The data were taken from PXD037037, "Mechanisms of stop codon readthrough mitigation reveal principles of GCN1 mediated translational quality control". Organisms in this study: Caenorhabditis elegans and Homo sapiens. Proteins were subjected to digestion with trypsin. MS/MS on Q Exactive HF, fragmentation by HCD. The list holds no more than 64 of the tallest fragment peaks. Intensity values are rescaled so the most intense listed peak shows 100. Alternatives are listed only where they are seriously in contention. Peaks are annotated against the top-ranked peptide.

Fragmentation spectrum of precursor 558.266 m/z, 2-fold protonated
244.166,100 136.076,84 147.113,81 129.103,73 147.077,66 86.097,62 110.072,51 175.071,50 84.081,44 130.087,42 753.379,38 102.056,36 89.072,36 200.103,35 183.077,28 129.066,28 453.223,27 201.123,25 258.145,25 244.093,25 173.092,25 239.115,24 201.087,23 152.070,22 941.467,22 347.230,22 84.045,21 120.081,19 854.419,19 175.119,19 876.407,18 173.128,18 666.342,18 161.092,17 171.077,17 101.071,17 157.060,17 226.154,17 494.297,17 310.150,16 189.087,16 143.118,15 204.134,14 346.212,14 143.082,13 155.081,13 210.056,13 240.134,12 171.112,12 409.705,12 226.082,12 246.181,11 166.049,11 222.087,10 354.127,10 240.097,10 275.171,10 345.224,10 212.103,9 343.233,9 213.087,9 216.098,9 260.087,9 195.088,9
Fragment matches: 84.081 (immonium K-NH3) | 120.081 (immonium F) | 129.103 (y1-H2O+) | 130.087 (y1-NH3+) | 147.077 (a2+) | 147.113 (y1+) | 157.060 (b2-H2O+) | 175.071 (b2+) | 244.093 (b3-H2O+) | 246.181 (y2+) | 260.087 (int. SGD) | 347.230 (y3+) | 494.297 (y4+) | 666.342 (y6+) | 753.379 (y7+) | 854.419 (y8+) | 941.467 (y9+)
Top hit: SSSTSGDFTVK
Match probability: 99%
Elemental formula: C46H74N12O20
Calculated monoisotopic mass: 1114.5142 Da
Bond coverage: 8 of 10
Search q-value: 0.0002
Species: Caenorhabditis elegans